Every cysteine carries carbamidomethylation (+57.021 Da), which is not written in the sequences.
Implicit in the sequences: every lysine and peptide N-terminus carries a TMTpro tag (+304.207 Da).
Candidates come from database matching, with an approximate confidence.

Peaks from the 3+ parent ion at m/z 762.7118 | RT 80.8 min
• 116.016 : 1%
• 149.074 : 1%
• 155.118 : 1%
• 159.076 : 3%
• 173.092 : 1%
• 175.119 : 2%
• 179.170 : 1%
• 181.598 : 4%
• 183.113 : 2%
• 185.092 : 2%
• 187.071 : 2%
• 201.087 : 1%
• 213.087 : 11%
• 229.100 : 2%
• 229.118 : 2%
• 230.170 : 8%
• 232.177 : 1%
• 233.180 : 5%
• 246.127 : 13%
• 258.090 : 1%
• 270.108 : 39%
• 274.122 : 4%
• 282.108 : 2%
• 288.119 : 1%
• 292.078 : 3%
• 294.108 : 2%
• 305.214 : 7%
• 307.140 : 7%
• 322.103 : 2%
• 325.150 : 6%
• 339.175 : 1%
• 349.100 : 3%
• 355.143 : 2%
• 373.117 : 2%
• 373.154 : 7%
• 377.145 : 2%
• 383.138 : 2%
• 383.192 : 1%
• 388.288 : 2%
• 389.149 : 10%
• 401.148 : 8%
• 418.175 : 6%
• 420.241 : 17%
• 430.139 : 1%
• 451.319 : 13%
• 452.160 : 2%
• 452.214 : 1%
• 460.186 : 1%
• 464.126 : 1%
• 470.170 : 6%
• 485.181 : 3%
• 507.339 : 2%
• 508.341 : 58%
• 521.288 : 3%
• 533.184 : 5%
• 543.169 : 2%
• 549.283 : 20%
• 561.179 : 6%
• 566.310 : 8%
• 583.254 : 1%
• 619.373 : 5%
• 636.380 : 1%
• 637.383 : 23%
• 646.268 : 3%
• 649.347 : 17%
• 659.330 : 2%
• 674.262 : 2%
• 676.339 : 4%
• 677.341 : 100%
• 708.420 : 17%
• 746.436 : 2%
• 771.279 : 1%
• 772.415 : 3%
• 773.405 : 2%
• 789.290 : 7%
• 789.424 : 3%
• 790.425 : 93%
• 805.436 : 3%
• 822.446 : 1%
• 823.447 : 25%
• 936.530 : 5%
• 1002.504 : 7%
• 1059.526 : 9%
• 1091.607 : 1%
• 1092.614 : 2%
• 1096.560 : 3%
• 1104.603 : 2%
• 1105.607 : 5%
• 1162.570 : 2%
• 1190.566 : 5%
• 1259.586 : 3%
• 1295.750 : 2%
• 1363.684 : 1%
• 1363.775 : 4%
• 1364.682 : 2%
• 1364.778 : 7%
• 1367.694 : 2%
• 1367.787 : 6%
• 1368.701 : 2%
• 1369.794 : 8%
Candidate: DEQIPDGMCIDAEGK
Reliability: near certain
PTMs: only the fixed ones | Elemental formula: C83[13C]14H158N20[15N]4O34S2 | Calculated mass: 2285.1165 Da | Mass error: -1.3 ppm | Intensity explained: 76% | Bonds covered: 13 of 14 | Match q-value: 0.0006 | Protein match: Regucalcin (Rgn, Q64374) | Residues: 199-213 | Species: Mus musculus | Neutral mass: 2285.114 Da | Order taken from the database: P5-D6
Labelled peaks: 677.34 is b3 | 790.43 is b4 | 508.34 is y2 | 270.11 is int(PDG) | 823.45 is y5 | 637.38 is y3 | 549.28 is b2 | 420.24 is b1 | 708.42 is y4 | 649.35 is a3 | 451.32 is y1 | 246.13 is int(CI-28) | 213.09 is int(PD) | 389.15 is int(CID) | 1059.53 is b7 | 401.15 is int(PDGM) | 305.21 is tag ion | 1002.50 is b6 | 561.18 is int(PDGMC) | 1190.57 is b8 | 936.53 is y6 | 619.37 is y3-18 | 274.12 is int(CI) | 521.29 is a2 | 292.08 is int(MC) | 349.10 is int(GMC) | 805.44 is y5-18 | 1096.56 is y7 | 772.42 is b4-18 | 159.08 is int(DA-28) | 187.07 is int(DA) | 185.09 is int(PD-28) | 229.12 is int(ID) | 773.41 is b4-17 | 1162.57 is a8 | 674.26 is int(PDGMCI) | 659.33 is b3-18 | 464.13 is int(DGMC) | 201.09 is int(AE) | 383.19 is int(IPDG) | 460.19 is int(CIDA) | 173.09 is int(AE-28)

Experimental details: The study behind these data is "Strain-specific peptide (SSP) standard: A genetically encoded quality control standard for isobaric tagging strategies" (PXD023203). Taxonomy: Mus musculus. Experimental condition: material: liver; mixed channels: liver from 8 mouse strains (129S1/SvImJ, A/J, C57BL/6J, CAST/EiJ, NOD/ShiLtJ, NZO/HlLtJ, PWK/PhJ, WSB/EiJ). Peptides were produced with trypsin as the protease. The measurements used Orbitrap Eclipse as the mass spectrometer and HCD for fragmentation.